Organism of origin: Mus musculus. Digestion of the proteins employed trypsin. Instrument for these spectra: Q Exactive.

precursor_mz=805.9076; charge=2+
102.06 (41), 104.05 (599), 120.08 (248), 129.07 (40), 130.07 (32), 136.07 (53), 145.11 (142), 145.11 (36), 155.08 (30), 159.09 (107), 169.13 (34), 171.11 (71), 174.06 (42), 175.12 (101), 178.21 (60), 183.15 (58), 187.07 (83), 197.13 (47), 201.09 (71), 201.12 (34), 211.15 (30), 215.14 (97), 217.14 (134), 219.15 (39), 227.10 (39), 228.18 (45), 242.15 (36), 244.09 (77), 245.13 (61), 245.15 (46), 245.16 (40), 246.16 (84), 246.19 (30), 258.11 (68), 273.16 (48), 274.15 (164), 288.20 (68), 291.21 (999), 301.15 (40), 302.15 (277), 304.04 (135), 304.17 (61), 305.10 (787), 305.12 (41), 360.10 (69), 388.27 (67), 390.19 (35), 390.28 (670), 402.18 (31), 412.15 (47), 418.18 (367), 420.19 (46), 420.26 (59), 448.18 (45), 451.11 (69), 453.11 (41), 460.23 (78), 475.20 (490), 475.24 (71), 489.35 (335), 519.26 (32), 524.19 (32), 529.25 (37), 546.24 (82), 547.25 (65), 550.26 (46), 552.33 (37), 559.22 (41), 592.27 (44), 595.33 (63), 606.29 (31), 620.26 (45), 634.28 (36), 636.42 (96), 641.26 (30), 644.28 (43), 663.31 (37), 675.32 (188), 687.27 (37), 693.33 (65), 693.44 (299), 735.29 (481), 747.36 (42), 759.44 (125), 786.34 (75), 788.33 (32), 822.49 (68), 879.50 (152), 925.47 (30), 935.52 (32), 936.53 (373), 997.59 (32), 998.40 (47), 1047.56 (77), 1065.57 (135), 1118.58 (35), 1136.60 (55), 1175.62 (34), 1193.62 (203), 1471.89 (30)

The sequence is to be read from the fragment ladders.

A neutral mass of 1609.801 Da follows from the precursor at m/z 805.9076 with charge 2+.

We read the y series from the C-terminus, starting from water plus a proton (19.018):
y1 291.21: +272.19 = K(+144.10)
y2 390.28: +99.07 = V
y3 489.35: +99.07 = V
y4 636.42: +147.07 = F
y5 693.44: +57.02 = G
y6 822.49: +129.05 = E
y7 879.50: +57.01 = G
y8 936.53: +57.03 = G
y9 1065.57: +129.04 = E
y10 1136.60: +71.03 = A
y11 1193.62: +57.02 = G
Remaining mass between the last y ion and MH+: 417.19 = a gap, left open

From a start of one proton (1.007), the b ions read from the N-terminal end:
b1 174.06: +173.05 = M with the terminal +42.01
b2 305.10: +131.04 = M
b3 418.18: +113.08 = L/I
b4 475.20: +57.02 = G
b5 546.24: +71.04 = A

Peptide match (ac)-MMLGAEGGEGFVVK(itraq4); calc. mass 1609.797 Da. Telling L from I takes more than these masses.

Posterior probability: 99%
Explained peaks: 291.21 = y1, 305.10 = b2, 390.28 = y2, 104.05 = imm. M, 475.20 = b4, 936.53 = y8, 418.18 = b3, 489.35 = y3, 693.44 = y5, 302.15 = int. MLG, 120.08 = imm. F, 1193.62 = y11, 879.50 = y7, 145.11 = tag ion, 1065.57 = y9, 217.14 = int. ML-CO, 636.42 = y4, 187.07 = int. EG, 546.24 = b5, 1047.56 = y9-H2O, 244.09 = int. EGG, 201.09 = int. AE, 171.11 = int. LG, 822.49 = y6, 258.11 = int. GAE, 304.17 = int. GFV, 245.13 = int. ML, 1136.60 = y10, 174.06 = b1, 102.06 = imm. E, 129.07 = int. GA, 242.15 = int. LGA, 390.19 = a3, 1175.62 = y11-H2O